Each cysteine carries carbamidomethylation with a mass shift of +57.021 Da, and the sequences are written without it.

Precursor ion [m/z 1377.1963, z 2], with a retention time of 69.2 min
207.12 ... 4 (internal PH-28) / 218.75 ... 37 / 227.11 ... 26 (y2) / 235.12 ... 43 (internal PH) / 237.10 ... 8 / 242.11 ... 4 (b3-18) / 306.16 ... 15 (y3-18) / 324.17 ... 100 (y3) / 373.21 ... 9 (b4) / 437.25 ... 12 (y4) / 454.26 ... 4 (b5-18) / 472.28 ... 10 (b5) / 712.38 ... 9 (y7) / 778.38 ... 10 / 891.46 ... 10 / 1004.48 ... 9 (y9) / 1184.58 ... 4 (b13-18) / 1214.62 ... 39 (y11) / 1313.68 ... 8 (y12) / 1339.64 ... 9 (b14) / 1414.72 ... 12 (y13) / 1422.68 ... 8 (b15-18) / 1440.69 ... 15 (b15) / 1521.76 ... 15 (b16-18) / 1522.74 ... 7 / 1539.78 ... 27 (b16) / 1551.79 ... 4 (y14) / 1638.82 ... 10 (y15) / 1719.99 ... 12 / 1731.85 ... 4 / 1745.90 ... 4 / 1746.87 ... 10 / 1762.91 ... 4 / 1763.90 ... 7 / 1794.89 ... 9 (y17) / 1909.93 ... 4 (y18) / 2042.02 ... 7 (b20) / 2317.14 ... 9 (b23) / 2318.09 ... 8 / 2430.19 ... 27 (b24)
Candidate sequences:
1. TTGIVLDSGDGVSHTVPIYEGFALPHA | 99%
Mods: none
Elemental formula: C124H189N31O40
Precursor error: +2.6 ppm
Intensity explained: 79%
Bond coverage: 14 of 26
Species: Drosophila melanogaster
Observed mass: 2752.378 Da
Order not shown by the fragments: T1-I4, L6-G9, G11-V12, P17-I18, Y19-E20, G21-A23, H26-A27

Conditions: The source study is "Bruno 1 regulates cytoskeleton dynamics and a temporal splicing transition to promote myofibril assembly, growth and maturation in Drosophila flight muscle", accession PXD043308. Sampled organism(s): Drosophila melanogaster. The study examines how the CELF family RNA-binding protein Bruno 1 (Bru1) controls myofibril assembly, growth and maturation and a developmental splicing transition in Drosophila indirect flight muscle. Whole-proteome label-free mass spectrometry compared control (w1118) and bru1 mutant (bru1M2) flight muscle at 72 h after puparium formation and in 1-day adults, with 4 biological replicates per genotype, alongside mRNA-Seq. The sample: material: flight muscle. The enzyme used for digestion was trypsin. Note that the data were acquired on Q Exactive HF with HCD fragmentation.